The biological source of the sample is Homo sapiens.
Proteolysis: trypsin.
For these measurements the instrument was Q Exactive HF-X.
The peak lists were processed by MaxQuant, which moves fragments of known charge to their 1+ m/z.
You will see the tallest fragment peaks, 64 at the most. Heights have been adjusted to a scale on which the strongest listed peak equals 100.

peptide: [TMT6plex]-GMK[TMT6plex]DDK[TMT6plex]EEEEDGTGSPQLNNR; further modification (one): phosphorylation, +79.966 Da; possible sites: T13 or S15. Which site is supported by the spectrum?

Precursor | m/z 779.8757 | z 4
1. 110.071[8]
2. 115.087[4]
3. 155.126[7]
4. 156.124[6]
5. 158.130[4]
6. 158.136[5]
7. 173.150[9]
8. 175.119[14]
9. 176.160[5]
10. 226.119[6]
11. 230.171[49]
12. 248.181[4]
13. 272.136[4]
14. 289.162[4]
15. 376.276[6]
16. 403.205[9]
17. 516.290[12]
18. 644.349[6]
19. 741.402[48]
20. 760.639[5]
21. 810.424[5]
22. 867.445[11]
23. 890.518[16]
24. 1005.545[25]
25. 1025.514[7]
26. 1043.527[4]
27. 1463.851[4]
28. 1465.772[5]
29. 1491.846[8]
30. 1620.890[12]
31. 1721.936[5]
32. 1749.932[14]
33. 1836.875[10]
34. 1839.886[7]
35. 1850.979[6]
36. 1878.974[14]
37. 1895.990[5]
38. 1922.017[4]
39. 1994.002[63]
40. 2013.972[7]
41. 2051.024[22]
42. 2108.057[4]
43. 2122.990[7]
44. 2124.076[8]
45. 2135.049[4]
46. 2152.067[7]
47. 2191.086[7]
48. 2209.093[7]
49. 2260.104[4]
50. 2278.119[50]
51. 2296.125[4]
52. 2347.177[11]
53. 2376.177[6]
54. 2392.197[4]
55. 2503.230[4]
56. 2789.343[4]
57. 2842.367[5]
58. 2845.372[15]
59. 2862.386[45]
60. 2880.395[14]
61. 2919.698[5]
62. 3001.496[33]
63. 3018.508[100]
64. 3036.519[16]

The ion evidence from b13 at 2152.067 and b14 at 2209.093 matches a modified S15 and not a modification on T13. Result: site S15, [TMT6plex]-GMK[TMT6plex]DDK[TMT6plex]EEEEDGTGS[Phospho]PQLNNR.

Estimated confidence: firm
Annotated peaks:
  1994.002 b11
  2278.119 b15-H3PO4
  230.171 whole tag
  741.402 y6
  1005.545 b5
  2051.024 b12
  890.518 b4
  175.119 y1
  1878.974 b10
  1749.932 b9
  516.290 y4
  1620.890 b8
  867.445 y8-H3PO4
  403.205 y3
  1491.846 b7
  2124.076 a13
  2152.067 b13
  1025.514 y10-H3PO4
  2191.086 b14-H2O
  2013.972 y16-H3PO4
  2209.093 b14
  1850.979 a10
  644.349 y5
  226.119 int PQ
  1721.936 a9
  810.424 y7-H3PO4
  2135.049 b13-NH3
  272.136 y2-NH3
  2503.230 b17-H3PO4
  1463.851 a7
  289.162 y2